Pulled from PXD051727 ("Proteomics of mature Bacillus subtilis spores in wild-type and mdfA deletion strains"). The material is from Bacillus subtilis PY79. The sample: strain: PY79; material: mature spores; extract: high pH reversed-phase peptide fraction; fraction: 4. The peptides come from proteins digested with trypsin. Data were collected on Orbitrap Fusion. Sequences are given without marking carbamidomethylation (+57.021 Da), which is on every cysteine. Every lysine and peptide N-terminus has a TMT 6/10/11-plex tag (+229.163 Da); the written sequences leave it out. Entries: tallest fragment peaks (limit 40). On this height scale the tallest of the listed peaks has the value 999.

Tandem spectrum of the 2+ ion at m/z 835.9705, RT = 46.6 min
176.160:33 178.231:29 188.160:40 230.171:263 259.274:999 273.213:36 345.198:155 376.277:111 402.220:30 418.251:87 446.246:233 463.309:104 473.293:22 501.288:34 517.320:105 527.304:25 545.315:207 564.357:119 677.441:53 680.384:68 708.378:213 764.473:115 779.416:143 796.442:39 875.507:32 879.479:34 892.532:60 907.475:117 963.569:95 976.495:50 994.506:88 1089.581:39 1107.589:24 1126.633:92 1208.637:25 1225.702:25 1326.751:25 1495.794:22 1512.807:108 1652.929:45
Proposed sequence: DTVYAQSLTSK
Certainty: high
Formula: C68[13C]8H125N15[15N]2O24
Precursor error: -1.7 ppm
Explained intensity: 65%
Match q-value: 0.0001
Precursor neutral mass: 1669.926 Da
Matched peaks:
  230.17 intact tag
  446.25 b(2)
  708.38 b(4)
  545.32 b(3)
  345.20 b(1)
  779.42 b(5)
  564.36 y(3)
  907.48 b(6)
  764.47 y(5)
  376.28 y(1)
  517.32 a(3)
  463.31 y(2)
  963.57 y(7)
  1126.63 y(8)
  994.51 b(7)
  418.25 a(2)
  680.38 a(4)
  892.53 y(6)
  677.44 y(4)
  976.50 b(7)-H2O
  1089.58 b(8)-H2O
  879.48 a(6)
  875.51 y(6)-NH3
  527.30 b(3)-H2O
  1208.64 b(9)
  1326.75 y(10)
  1225.70 y(9)
  1107.59 b(8)